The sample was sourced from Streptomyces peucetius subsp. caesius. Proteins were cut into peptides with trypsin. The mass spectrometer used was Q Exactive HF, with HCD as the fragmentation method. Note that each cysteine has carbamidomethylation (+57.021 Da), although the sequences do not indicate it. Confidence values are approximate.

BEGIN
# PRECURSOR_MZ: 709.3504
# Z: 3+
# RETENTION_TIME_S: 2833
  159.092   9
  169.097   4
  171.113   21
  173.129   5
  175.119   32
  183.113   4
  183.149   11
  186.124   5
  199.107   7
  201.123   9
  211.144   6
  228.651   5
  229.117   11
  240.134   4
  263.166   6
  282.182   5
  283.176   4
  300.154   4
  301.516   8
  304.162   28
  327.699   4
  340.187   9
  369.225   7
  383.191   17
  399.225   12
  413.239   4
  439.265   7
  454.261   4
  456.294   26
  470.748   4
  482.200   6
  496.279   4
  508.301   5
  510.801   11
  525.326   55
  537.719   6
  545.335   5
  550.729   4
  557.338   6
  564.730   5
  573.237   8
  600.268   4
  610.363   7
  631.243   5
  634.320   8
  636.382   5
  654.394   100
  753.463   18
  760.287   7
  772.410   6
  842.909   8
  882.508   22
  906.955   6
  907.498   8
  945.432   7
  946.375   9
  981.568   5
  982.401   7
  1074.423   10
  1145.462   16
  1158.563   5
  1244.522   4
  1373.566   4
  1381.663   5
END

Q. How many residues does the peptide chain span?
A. Its length is 19 residues.

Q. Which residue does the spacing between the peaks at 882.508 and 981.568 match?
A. Subtraction gives 99.060, which matches the residue mass of valine (V) (99.068).

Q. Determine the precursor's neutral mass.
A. 2125.029 Da, from (m/z − 1.00728) × 3.

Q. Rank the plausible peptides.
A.
- YGDTGHEWQAVEVPTPIAR - confident

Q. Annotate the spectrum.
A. y1 (175.119) | y4 (456.294) | y4^2 (228.651) | y5 (557.338) | y6 (654.394) | y6^2 (327.699) | y7 (753.463) | y8 (882.508) | y9 (981.568) | b6 (631.243) | b7 (760.287) | b8 (946.375) | b9 (1074.423) | b9^2 (537.719) | b10 (1145.462) | b10^2 (573.237) | b11 (1244.522) | b12 (1373.566) | y4-NH3 (439.265) | y6-H2O (636.382) | b10-NH3^2 (564.730) | int(AV) (171.113) | int(PI-CO) (183.149) | int(PT) (199.107) | int(VE-CO) (201.123) | int(PI) (211.144) | int(VE) (229.117) | int(PIA) (282.182) | int(AVE) (300.154) | int(AVEV) (399.225) | W immonium (159.092)

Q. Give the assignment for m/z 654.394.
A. m/z 654.394 is assigned as y6, that is, the last 6 residues (PTPIAR), charge 1+.